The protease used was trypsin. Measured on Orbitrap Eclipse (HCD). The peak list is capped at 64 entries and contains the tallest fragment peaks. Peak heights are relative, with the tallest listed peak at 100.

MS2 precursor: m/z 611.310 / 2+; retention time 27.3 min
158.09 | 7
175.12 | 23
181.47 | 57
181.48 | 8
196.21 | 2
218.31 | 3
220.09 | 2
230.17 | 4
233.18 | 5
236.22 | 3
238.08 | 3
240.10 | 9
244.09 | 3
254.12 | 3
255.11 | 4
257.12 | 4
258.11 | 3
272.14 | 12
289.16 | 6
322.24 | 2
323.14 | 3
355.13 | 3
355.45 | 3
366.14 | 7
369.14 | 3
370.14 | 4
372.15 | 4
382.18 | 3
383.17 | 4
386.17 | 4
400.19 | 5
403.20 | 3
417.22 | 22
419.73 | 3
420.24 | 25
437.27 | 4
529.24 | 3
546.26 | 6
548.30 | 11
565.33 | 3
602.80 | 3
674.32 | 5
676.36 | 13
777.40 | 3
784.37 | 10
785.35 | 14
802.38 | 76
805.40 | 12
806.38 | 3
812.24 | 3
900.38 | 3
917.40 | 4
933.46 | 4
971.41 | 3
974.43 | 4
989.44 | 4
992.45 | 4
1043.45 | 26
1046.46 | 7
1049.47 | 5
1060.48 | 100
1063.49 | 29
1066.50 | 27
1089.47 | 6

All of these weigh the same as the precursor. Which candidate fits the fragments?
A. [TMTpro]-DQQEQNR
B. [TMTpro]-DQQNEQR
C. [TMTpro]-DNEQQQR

A ([TMTpro]-DQQEQNR). Matched b and y ions: 11 for A, 7 for B and 3 for C.

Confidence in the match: 0.99
Annotation:
m/z 802.38: y6
m/z 420.24: b1
m/z 175.12: y1
m/z 417.22: y3
m/z 785.35: y6-NH3
m/z 676.36: b3
m/z 805.40: b4
m/z 272.14: y2-NH3
m/z 548.30: b2
m/z 784.37: y6-H2O
m/z 158.09: y1-NH3
m/z 546.26: y4
m/z 289.16: y2
m/z 400.19: y3-NH3
m/z 674.32: y5
m/z 933.46: b5
m/z 386.17: internal QQE
m/z 372.15: internal EQN
m/z 602.80: precursor-NH3^2
m/z 529.24: y4-NH3
m/z 777.40: a4